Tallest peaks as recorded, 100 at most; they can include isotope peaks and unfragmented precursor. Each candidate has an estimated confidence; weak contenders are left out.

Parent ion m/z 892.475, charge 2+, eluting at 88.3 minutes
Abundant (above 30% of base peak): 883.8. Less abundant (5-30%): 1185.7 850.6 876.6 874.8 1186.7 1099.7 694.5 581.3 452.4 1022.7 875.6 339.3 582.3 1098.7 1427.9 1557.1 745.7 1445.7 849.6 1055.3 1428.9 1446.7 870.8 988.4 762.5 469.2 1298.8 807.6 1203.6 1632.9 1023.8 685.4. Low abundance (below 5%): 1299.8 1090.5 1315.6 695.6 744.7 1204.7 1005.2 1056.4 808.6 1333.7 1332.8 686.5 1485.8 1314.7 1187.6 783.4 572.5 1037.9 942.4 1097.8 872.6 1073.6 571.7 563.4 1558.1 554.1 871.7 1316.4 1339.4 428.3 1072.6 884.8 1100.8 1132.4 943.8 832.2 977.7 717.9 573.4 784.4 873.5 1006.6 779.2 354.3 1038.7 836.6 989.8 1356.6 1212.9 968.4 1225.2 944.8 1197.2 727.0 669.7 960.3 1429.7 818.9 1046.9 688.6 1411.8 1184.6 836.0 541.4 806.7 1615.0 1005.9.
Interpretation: QVEELYQSLLELGEK(+6.02)
Conf.: confident, 99%
Matched intensity: 51% | Backbone bonds with an ion: 9 of 14 | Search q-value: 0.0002 | Source protein: Spectrin alpha chain, non-erythrocytic 1 (Sptan1, P16546) | Species: Mus musculus | Observed mass: 1782.935 Da
Identified fragments: 883.8 = precursor-H2O++, 1185.7 = y10, 876.6 = y8-H2O, 694.5 = y6, 581.3 = y5 or b5-H2O, 452.4 = y4, 1022.7 = y9, 339.3 = y3 or b3-H2O, 1427.9 = y12, 1557.1 = y13, 762.5 = b6, 469.2 = b4-NH3, 1298.8 = y11, 807.6 = y7, 1203.6 = b10, 1023.8 = y9 isotope, 1299.8 = y11 isotope, 1090.5 = b9, 695.6 = y6 isotope, 1204.7 = b10 isotope, 1333.7 = b11 isotope, 1332.8 = b11, 1485.8 = b13-NH3, 1314.7 = b11-H2O, 872.6 = b7-H2O, 1073.6 = b9-NH3, 563.4 = y5-H2O, 1558.1 = y13 isotope, 1072.6 = b9-H2O, 977.7 = b8

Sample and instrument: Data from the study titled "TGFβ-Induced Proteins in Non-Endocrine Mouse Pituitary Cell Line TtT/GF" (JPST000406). Source species: Mus musculus. The protein sample was treated with trypsin for digestion. Instrument used: LTQ Orbitrap. Fragment masses are of low resolution, good to about 0.5 m/z.